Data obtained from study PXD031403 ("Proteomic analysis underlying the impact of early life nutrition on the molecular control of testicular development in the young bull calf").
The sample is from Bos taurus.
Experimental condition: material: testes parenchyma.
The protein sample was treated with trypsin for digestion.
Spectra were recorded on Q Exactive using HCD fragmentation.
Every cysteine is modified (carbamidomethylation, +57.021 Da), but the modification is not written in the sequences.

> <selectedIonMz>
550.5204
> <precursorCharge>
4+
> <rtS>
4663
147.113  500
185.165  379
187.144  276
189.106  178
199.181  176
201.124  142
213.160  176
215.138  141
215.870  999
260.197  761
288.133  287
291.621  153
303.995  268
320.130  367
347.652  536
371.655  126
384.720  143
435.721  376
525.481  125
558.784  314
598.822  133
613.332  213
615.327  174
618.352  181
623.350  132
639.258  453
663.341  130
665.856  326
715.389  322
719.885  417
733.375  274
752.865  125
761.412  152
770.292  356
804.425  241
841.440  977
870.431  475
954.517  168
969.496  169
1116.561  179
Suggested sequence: PAHEM(ox)GMVTIFVHDTDAALK, probability 80% or P(ox)AHEMGMVTIFVHDTDAALK, probability 20%
The fragments leave the site open.
Species: Bos taurus | Observed mass: 2198.052 Da
Peak assignments (first sequence):
m/z 260.20: y2
m/z 147.11: y1
m/z 870.43: y8
m/z 639.26: b6
m/z 435.72: y8(2+)
m/z 320.13: b6(2+)
m/z 770.29: b7
m/z 665.86: y12(2+)
m/z 715.39: y13(2+)
m/z 558.78: y10(2+)
m/z 187.14: internal TI-CO
m/z 733.38: y7
m/z 618.35: y6
m/z 1116.56: y10
m/z 615.33: y11(2+)
m/z 969.50: y9
m/z 291.62: b5(2+)
m/z 201.12: internal VT
m/z 215.14: internal TI